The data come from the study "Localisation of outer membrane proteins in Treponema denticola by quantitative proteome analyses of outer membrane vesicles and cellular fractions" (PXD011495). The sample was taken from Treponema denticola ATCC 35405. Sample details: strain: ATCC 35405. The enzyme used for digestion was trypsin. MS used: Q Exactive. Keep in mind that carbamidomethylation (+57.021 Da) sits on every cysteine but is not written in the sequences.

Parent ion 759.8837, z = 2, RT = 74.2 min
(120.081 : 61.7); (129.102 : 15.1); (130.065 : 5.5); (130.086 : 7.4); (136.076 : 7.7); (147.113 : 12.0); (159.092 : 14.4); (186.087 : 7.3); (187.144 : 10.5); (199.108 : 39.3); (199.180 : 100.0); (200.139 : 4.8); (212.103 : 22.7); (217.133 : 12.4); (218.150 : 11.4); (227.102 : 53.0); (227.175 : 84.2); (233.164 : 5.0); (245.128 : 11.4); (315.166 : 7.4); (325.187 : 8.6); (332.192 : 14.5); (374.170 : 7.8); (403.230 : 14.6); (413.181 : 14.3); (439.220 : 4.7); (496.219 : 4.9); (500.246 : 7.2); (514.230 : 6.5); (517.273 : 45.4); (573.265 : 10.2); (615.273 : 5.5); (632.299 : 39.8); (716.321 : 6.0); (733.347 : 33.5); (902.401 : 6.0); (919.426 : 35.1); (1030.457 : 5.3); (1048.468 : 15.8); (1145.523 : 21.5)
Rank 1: ILFPEWTN(deam)NANAK
Estimated confidence: 90%
Runners-up: ILFPEWTNN(deam)ANAK [5%]
PTMs: deamidation on N8
Chemical formula: C70H103N17O21
Monoisotopic mass: 1517.7514 Da
Precursor mass error: +0.9 ppm
Matched intensity: 91%
Cleavages seen: 11 of 12
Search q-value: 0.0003
From protein: Flagellar filament outer layer protein (flaA, Q73M00)
Protein's organism: Treponema denticola
Precursor neutral mass: 1517.753 Da
Residues whose order the peaks leave open: none
Explained peaks, taking the likeliest candidate:
120.081  Imm-F
129.102  y1-H2O
130.086  y1-NH3
147.113  y1
159.092  Imm-W
186.087  internal NA
199.108  internal PE-CO
199.180  a2
200.139  y2-H2O
217.133  internal FP-CO
218.150  y2
227.102  internal PE
227.175  b2
245.128  internal FP
315.166  y3-NH3
332.192  y3
374.170  internal FPE
403.230  y4
413.181  internal PEW
500.246  y5-NH3
514.230  internal PEWT
517.273  y5
573.265  y10++
615.273  y6-NH3
632.299  y6
716.321  y7-NH3
733.347  y7
902.401  y8-NH3
919.426  y8
1030.457  y9-H2O
1048.468  y9
1145.523  y10